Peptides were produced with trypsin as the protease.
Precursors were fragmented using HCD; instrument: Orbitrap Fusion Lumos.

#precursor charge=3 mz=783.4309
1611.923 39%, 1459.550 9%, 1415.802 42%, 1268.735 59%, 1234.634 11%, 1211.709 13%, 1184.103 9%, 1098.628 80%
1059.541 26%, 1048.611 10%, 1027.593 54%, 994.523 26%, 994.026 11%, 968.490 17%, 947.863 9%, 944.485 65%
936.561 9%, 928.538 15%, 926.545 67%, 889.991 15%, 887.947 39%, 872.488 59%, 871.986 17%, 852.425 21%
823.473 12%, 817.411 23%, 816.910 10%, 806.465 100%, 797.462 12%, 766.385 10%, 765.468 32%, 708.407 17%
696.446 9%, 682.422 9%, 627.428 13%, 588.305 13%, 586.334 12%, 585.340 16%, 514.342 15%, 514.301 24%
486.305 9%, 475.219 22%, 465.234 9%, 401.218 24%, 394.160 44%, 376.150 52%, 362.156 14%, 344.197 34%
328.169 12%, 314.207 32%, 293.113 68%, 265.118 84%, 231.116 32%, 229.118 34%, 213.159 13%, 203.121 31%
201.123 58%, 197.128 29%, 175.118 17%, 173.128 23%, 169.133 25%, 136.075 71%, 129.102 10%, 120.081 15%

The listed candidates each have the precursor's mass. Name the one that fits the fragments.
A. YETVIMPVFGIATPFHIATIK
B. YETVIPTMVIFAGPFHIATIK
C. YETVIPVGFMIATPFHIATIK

Best fit: A
Matches among the b and y ions: 15 for A, 8 for B and 12 for C.

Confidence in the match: 0.99
Fragment matches: 806.465 is y15++; 265.118 is a2; 1098.628 is y10; 136.075 is imm(Y); 293.113 is b2; 926.545 is y8; 1268.735 is y12; 201.123 is TV internal; 1027.593 is y9; 376.150 is b3-H2O; 394.160 is b3; 1415.802 is y13; 1611.923 is y15; 344.197 is VIM internal; 314.207 is TVI internal; 197.128 is PV internal; 994.523 is b18++; 169.133 is PV-CO internal; 514.301 is y9++; 401.218 is PVFG internal; 173.128 is TV-CO internal; 475.219 is b4-H2O; 708.407 is y13++; 871.986 is y16++; 585.340 is PVFGIA internal; 120.081 is imm(F); 1211.709 is y11; 213.159 is VI internal; 588.305 is b5-H2O; 328.169 is MPV internal; 797.462 is y15-H2O++; 129.102 is y1-H2O; 682.422 is y6